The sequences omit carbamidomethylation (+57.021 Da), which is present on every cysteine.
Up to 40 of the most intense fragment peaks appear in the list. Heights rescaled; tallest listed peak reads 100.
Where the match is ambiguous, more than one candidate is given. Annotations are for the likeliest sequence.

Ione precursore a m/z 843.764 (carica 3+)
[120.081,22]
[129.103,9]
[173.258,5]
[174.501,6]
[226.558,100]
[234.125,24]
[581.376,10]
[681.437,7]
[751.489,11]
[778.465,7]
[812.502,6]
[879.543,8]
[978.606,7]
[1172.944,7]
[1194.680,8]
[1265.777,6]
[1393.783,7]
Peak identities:
581.376: y5
751.489: y7
879.543: y8
978.606: y9
1194.680: y11
1393.783: y14
129.103: y1-H2O
234.125: a2
120.081: immonium F
Candidate: NFNDFQIQEAGASEVQAVLAHIK - 90%
Modified residues: none
Monoisotopic mass: 2528.2660 Da
Share of listed intensity explained: 42%
Bond coverage: 6 of 22
Source protein: Glucose-6-phosphate isomerase (FOMPIDRAFT_1033695, S8F3E9)
Measured neutral mass: 2528.270 Da
Stretches of unproven order: N1-E9, A10-A12, S13-E14, A17-V18, L19-K23

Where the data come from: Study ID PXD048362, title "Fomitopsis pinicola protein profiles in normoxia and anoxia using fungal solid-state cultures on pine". The sample originates from Fomitopsis pinicola. The proteins were cleaved with trypsin. Recorded on Orbitrap Exploris 480.